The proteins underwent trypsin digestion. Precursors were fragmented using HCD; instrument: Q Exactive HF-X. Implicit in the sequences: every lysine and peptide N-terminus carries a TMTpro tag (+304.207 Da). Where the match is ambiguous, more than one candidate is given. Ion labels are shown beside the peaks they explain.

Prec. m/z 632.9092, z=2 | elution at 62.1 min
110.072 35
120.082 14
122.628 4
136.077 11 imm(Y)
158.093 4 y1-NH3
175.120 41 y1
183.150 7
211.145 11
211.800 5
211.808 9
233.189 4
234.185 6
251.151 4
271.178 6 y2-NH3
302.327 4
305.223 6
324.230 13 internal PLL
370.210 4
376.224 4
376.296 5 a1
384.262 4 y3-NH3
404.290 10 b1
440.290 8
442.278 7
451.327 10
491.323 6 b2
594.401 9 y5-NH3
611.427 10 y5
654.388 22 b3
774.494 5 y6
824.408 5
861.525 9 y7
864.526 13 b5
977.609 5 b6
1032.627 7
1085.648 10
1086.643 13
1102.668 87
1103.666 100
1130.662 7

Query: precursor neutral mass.
Computed: 1263.804 Da. Method: (m/z − 1.00728) × 2.

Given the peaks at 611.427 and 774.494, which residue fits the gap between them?
The difference is 163.067, which corresponds to tyrosine (Y), residue mass 163.063.

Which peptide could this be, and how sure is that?
VSYPLLIR, 99%

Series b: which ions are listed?
b1, b2, b3, b5 and b6.

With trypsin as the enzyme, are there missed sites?
No site was missed.